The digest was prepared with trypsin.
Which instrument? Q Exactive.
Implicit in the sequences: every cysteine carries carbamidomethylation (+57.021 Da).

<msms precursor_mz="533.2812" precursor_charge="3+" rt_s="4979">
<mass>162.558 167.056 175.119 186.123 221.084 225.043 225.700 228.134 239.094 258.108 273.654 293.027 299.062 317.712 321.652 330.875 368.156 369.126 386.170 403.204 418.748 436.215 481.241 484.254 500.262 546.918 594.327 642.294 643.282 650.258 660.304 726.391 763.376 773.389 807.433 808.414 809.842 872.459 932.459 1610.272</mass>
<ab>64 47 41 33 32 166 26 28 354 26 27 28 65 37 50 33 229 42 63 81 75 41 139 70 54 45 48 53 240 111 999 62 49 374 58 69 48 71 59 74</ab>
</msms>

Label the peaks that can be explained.
175.12 [y1+ +R], 403.20 [y3+ +NN], 660.30 [y5+ +QE], 773.39 [y6+ +L], 872.46 [y7+ +V], 258.11 [b2+ +EQ], 386.17 [b3+ +Q], 642.29 [y5-H2O+], 643.28 [y5-NH3+], 321.65 [y5-H2O++], 368.16 [b3-H2O+], 481.24 [b4-H2O+], 594.33 [b5-H2O+], 807.43 [b7-H2O+], 808.41 [b7-NH3+], 228.13 [LN internal]

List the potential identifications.
EQQILNVLQENNR (99%)

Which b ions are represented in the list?
b2 and b3.